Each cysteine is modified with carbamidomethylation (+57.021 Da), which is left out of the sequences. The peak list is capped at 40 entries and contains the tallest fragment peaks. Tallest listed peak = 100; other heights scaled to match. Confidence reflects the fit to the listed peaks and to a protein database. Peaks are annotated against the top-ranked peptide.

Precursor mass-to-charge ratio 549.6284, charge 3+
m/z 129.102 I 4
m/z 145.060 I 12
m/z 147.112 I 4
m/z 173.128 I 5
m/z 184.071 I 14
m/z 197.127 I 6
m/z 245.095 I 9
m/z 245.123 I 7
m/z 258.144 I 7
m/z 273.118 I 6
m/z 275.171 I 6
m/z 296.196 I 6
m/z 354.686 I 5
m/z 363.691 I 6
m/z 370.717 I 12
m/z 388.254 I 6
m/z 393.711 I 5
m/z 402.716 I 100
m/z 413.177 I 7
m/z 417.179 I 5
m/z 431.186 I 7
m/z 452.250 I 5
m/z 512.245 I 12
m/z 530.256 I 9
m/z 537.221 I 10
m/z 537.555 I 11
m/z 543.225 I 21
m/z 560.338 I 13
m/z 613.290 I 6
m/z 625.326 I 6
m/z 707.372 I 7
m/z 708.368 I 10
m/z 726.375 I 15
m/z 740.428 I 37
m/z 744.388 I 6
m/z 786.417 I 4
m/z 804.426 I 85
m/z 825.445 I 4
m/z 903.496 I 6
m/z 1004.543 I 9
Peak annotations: 147.11: y1 +K | 275.17: y3 +GA | 388.25: y4 +L | 560.34: y6 +TA | 707.37: y7 +M(+15.99) | 804.43: y8 +P | 402.72: y8^2+ | 903.50: y9 +V | 452.25: y9^2+ | 1004.54: y10 +T | 145.06: b2 +GS | 273.12: b4 +GA | 431.19: b6 +SA | 530.26: b7 +V | 744.39: b9 +LT | 129.10: y1-18 | 258.14: y3-17 | 740.43: y8-64 | 786.42: y8-18 | 370.72: y8-64^2+ | 393.71: y8-18^2+ | 184.07: b3-18 | 413.18: b6-18 | 512.25: b7-18 | 625.33: b8-18 | 726.38: b9-18 | 825.45: b10-18 | 245.12: a4 | 197.13: int(VP) | 245.10: int(PM(+15.99)) | 417.18: int(PM(+15.99)TA)
Peptide: GSGASAVLTVPM(+15.99)TALGAK [almost certain, 98%]
Elemental formula: C70H123N19O24S | Precursor error: -4.6 ppm | Intensity explained: 85% | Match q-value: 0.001 | Precursor neutral mass: 1645.863 Da

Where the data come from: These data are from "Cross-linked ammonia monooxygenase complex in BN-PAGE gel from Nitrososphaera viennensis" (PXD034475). The sample derives from Nitrososphaera viennensis EN76. The sample: strain: EN76; material: membrane protein complex (ammonia monooxygenase band); treatment: DSSO cross-linking; medium: freshwater medium with ammonium chloride and pyruvate, continuous culture; extract: DDM membrane extract, BN-PAGE band 7. Cleaved with trypsin. The instrument in this experiment was Q Exactive HF; ions were fragmented by HCD.